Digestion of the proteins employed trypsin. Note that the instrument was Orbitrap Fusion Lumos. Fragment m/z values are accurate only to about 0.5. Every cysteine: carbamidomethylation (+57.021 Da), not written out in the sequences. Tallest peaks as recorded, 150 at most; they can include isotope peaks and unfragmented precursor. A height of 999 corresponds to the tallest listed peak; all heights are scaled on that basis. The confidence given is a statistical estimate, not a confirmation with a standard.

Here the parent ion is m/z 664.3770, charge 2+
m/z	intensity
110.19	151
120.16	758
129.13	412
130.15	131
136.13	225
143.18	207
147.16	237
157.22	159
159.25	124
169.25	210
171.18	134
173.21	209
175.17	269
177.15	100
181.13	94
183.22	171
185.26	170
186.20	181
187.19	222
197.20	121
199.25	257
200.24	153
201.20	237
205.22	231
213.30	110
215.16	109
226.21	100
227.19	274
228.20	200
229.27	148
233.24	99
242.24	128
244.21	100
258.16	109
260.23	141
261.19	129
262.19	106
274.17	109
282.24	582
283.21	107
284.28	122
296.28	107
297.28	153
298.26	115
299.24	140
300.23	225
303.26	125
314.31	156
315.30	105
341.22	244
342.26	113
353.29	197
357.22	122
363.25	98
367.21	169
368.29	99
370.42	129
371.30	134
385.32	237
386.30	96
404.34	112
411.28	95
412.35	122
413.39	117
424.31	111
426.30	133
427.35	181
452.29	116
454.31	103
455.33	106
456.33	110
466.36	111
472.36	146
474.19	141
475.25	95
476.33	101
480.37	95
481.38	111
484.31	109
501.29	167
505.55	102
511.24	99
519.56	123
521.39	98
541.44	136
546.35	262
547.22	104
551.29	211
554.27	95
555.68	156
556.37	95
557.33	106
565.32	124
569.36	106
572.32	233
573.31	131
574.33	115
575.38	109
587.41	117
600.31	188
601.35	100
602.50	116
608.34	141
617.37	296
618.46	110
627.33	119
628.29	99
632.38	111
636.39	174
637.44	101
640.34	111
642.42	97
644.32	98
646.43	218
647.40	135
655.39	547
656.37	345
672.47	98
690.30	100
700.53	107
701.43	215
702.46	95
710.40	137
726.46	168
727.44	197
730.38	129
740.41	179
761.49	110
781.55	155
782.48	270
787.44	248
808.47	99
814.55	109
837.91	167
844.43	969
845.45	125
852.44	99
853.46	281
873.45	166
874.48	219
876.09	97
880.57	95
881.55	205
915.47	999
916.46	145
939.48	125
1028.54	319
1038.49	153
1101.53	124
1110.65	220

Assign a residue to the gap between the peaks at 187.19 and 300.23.
The gap equals 113.04 and corresponds to leucine or isoleucine (L/I), which has a residue mass of 113.08.

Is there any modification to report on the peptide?
No, there is none to report.

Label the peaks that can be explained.
175.17 y1
303.26 y2
546.35 y4
617.37 y5
730.38 y6
787.44 y7
844.43 y8
915.47 y9
1028.54 y10
187.19 b2
300.23 b3
484.31 b5
541.44 b6
782.48 b9
282.24 b3-H2O
466.36 b5-H2O
385.32 a4
456.33 a5
655.39 precursor-H2O²⁺
547.22 y4 isotope
618.46 y5 isotope
845.45 y8 isotope
916.46 y9 isotope

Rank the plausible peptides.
{"VSILAGGLAGWQR": "very strong, 99%"}

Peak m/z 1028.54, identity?
m/z 1028.54 = y10; the last 10 residues (LAGGLAGWQR), charge 1+.

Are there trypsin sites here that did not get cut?
Zero.

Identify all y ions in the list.
y1, y2, y4, y5, y6, y7, y8, y9 and y10.